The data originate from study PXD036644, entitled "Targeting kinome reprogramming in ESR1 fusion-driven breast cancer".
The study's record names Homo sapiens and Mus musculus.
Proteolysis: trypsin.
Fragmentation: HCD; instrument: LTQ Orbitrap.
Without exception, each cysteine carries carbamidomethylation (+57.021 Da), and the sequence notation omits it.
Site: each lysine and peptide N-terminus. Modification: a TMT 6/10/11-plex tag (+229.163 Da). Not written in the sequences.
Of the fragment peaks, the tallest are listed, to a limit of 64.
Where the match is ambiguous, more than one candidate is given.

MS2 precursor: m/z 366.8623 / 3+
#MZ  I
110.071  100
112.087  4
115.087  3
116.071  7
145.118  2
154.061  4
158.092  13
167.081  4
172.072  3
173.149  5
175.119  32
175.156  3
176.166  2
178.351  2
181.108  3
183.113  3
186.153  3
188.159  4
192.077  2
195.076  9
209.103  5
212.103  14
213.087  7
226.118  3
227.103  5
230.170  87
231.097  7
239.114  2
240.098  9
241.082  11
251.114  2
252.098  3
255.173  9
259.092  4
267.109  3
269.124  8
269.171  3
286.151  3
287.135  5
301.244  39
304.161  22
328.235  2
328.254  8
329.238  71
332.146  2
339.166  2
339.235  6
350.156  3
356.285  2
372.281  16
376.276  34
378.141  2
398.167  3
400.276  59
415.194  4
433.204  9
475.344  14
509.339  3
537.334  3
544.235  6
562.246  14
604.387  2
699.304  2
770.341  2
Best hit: VAHEEER
ID confidence: 0.99
Could also be: n/a
Modified residues: only the fixed ones | Molecular formula: C43[13C]4H76N13[15N]O16 | Calculated monoisotopic mass: 1097.5668 Da | Mass error: -1.6 ppm | Intensity explained: 73% | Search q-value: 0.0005 | Protein match: Nestin (NES, P48681) | Position in protein: 142-148
Fragment ions: 110.071: H immonium; 112.087: R-NH3 immonium; 158.092: y1-NH3; 175.119: y1; 181.108: AH-CO internal; 209.103: AH internal; 230.170: cleaved tag; 231.097: EE-CO internal; 239.114: HE-CO internal; 241.082: EE-H2O internal; 259.092: EE internal; 267.109: HE internal; 269.171: b3++; 286.151: y2-H2O; 287.135: y2-NH3; 301.244: a1; 304.161: y2; 329.238: b1; 350.156: y5++; 372.281: a2; 400.276: b2; 415.194: y3-H2O; 433.204: y3; 509.339: a3; 537.334: b3; 544.235: y4-H2O; 562.246: y4; 699.304: y5; 770.341: y6